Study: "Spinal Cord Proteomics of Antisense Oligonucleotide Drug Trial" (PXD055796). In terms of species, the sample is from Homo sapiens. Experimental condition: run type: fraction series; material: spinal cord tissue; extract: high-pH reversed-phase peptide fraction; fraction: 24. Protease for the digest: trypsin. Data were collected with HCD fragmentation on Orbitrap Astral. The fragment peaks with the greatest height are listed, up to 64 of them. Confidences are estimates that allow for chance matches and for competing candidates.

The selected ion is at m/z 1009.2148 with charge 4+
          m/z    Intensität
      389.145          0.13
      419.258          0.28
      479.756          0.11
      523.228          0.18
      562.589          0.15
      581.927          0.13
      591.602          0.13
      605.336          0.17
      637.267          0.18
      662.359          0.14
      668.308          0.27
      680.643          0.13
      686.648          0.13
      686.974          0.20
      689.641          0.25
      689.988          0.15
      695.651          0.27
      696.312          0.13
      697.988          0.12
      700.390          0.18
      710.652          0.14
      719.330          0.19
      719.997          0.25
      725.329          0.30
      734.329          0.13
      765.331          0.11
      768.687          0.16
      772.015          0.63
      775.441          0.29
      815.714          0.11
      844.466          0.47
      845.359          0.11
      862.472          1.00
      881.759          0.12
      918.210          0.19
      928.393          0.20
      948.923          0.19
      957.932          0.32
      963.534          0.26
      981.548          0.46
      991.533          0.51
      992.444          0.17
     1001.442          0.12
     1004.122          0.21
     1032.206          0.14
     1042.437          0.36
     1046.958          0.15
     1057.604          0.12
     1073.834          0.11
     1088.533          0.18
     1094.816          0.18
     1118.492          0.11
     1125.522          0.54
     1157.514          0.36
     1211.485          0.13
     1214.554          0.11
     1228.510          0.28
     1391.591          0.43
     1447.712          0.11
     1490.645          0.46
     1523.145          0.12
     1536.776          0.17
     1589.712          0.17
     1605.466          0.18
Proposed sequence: (+304.21)-M(+15.99)YFLTAHHC(+57.02)GM(+15.99)GTASTAASIVVYWNYQNSTC(+57.02)R (0.90)
Formula: C169[13C]7H262N46[15N]2O53S4
Theoretical neutral mass: 4032.8340 Da
Explained intensity: 27%
Cleavages seen: 13 of 31
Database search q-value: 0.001
From protein: Protease 1 (P15636)
Protein's organism: Achromobacter lyticus
Observed mass: 4032.830 Da
Order not shown by the fragments: M1-M11, G12-A14, T16-A17, A18-I20, S29-R32
Fragment assignments: 523.228 is y4; 562.589 is b11+++; 637.267 is y5; 725.329 is b17+++; 765.331 is y6; 815.714 is b20+++; 881.759 is b22+++; 928.393 is y7; 948.923 is b14-H2O++; 957.932 is b14++; 992.444 is b15-H2O++; 1001.442 is b15++; 1042.437 is y8; 1157.514 is b19-H2O++; 1211.485 is y9-NH3; 1228.510 is y9; 1490.645 is y11; 1589.712 is y12